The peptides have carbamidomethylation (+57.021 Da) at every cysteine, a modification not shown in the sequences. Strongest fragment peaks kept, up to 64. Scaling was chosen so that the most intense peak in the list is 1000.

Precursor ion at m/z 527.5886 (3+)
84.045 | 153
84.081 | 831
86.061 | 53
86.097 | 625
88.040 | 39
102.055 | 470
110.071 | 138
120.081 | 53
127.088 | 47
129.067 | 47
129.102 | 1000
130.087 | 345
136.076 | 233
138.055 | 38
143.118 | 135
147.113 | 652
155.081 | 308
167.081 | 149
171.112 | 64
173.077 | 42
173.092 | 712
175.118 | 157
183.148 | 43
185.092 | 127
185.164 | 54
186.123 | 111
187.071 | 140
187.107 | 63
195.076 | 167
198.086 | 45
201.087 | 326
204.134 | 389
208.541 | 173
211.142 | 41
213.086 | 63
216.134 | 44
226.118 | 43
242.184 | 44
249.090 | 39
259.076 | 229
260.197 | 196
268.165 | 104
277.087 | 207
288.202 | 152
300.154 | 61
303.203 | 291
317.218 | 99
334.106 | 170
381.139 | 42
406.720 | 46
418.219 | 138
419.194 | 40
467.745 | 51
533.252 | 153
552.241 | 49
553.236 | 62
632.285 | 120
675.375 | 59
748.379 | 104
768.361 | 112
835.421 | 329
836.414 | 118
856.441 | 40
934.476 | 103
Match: AEM[+15.9949]EGLVSSKDDVGK, probability 99%
Modified residues: oxidation on M3
Error: +2.5 ppm
Explained intensity: 63%
Neutral mass: 1579.744 Da
Order taken from the database: A1-E2, M3-L6, S9-K10
Identified fragments: [(147.11, "y1"), (204.13, "y2"), (303.20, "y3"), (533.25, "y5"), (748.38, "y7"), (835.42, "y8"), (418.22, "y8++"), (934.48, "y9"), (467.75, "y9++"), (201.09, "b2"), (129.10, "y1-H2O"), (130.09, "y1-NH3"), (186.12, "y2-H2O"), (187.11, "y2-NH3"), (173.09, "a2"), (300.15, "EGL internal"), (334.11, "M[+15.9949]EG internal"), (84.05, "imm(E-H2O)"), (84.08, "imm(K-NH3)"), (86.10, "imm(L/I)"), (88.04, "imm(D)"), (102.06, "imm(E)")]

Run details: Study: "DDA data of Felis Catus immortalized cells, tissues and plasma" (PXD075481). The specimen is from Felis catus. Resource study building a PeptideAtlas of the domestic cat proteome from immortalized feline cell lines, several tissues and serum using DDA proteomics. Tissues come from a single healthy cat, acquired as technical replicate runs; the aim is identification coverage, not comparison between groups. Cleaved with trypsin. Tandem mass spectra were obtained on Q Exactive HF by means of HCD fragmentation.